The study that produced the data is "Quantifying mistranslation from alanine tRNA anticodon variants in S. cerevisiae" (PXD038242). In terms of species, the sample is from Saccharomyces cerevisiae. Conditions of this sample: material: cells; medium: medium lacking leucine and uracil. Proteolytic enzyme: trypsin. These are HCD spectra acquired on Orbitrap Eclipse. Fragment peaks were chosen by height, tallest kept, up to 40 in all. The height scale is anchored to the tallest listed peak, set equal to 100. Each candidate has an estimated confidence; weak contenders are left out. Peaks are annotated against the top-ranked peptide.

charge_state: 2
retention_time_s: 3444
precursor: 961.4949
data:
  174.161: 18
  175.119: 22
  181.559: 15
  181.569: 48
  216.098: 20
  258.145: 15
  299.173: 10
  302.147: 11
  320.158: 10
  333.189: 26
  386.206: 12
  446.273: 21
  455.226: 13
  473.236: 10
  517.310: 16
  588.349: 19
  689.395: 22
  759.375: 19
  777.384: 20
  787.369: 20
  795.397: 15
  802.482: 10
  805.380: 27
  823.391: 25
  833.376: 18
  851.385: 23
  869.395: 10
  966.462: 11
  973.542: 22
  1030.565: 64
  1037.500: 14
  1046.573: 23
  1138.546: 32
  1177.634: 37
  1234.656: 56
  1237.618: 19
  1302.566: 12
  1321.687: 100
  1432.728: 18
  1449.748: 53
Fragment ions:
mz,ion
175.119,y1
216.098,b2
258.145,int. SK[Acetyl]
299.173,int. K[Acetyl]Q
333.189,y3
386.206,int. SK[Acetyl]Q
446.273,y4
455.226,b4-H2O
473.236,b4
517.310,y5
588.349,y6
689.395,y7
795.397,b16^2+
802.482,y8
973.542,y10
1030.565,y11
1177.634,y12
1234.656,y13
1321.687,y14
1432.728,y15-NH3
1449.748,y15
Peptide candidates:
- TNSK[Acetyl]QSGFGGNLTAALGTR	confident
Elemental formula: C80H132N26O29
Error: +5.1 ppm
Share of listed intensity explained: 61%
Bonds covered: 14 of 18
From protein: Protein FMP52, mitochondrial (FMP52, P40008)
Taxon: Saccharomyces cerevisiae
Neutral mass: 1920.975 Da